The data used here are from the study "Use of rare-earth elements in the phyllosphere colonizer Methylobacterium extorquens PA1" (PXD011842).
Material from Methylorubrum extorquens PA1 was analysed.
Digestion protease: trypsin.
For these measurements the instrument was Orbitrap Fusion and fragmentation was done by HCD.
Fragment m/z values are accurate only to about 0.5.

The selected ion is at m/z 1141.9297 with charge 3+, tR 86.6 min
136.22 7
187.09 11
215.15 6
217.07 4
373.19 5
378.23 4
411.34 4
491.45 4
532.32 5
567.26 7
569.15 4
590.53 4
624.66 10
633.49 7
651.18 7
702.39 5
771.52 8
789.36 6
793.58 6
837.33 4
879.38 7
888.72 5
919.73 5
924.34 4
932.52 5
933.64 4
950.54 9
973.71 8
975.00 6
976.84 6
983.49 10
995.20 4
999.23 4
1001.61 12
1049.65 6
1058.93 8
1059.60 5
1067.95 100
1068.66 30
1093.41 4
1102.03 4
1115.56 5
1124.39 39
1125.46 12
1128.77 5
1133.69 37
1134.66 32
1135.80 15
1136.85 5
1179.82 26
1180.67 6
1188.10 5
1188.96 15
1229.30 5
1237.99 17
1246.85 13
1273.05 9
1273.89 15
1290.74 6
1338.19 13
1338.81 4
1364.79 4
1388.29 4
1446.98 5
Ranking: {"TLYSGEVEAVQLPGSEGEMTVLPGHAPVLTTLK": "90%"}
Mods: none | Chemical formula: C152H247N37O50S | Mass error: +0.9 ppm | Share of listed intensity explained: 52% | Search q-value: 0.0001 | From protein: ATP synthase epsilon chain (atpC, A0A1S1P610) | Taxon: Methylorubrum extorquens | Neutral mass: 3422.767 Da | Stretches of unproven order: T1-L2, S4-E6, P13-M19, T20-V21, P23-A26, P27-K33
Assignments: y_7 (771.52), y_11 (1133.69), y_12 +L (1246.85), y_14 +TV (1446.98), y_21 2+ (1067.95), y_22 2+ +L (1124.39), y_23 2+ +Q (1188.10), y_24 2+ +V (1237.99), y_25 2+ +A (1273.05), y_26 2+ +E (1338.19), b_2 +TL (215.15), b_3 +Y (378.23), b_6 +SGE (651.18), b_8 +VE (879.38), b_9 +A (950.54), b_10 +V (1049.65), b_12 +QL (1290.74), b_9-H2O (932.52), a_2 (187.09), Imm-Y (136.22), y_11 13C (1134.66)